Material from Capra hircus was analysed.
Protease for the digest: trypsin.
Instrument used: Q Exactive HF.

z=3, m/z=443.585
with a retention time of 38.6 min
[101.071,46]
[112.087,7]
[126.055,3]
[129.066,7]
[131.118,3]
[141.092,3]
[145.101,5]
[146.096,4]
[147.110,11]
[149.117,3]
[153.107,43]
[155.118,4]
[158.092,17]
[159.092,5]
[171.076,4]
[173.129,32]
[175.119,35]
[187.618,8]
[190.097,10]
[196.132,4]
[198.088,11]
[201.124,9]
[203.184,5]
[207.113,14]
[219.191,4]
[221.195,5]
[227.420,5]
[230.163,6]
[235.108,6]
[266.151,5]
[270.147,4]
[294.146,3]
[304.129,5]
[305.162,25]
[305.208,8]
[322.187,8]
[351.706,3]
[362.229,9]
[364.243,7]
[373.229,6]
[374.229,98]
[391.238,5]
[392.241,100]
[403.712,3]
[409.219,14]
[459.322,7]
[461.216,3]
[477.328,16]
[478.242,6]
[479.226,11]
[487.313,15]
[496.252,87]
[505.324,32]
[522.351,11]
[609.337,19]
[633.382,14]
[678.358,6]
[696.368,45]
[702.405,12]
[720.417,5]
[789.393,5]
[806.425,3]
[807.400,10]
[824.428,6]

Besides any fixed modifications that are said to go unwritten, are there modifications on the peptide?
Yes, specifically an iTRAQ 8-plex tag on the N-terminus.

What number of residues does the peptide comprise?
Length: 9 residues.

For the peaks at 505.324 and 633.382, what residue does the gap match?
The gap comes to 128.058. The residue that fits is glutamine (Q), residue mass 128.059.

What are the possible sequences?
[iTRAQ8plex]-SLQSISSFR (firm)

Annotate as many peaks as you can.
y1 +R 175.119
y2 +F 322.187
y3 +S 409.219
y4 +S 496.252
y5 +I 609.337
y6 +S 696.368
y7 +Q 824.428
b1 +[iTRAQ8plex]-S 392.241
b2 +L 505.324
b3 +Q 633.382
b4 +S 720.417
y1-17 158.092
y2-17 305.162
y4-18 478.242
y4-17 479.226
y6-18 678.358
y7-18 806.425
y7-17 807.400
y7-18(2+) 403.712
b2-18 487.313
b4-18 702.405
a1 364.243
a2 477.328
internal-SI-28 173.129
internal-SI 201.124
internal-SF-28 207.113
internal-SF 235.108
imm Q 101.071
imm R-17 112.087

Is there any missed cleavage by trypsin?
No.

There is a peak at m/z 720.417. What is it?
The peak at m/z 720.417 comes from b4, that is, the first 4 residues (SLQS), charge 1+.

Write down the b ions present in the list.
b1, b2, b3 and b4.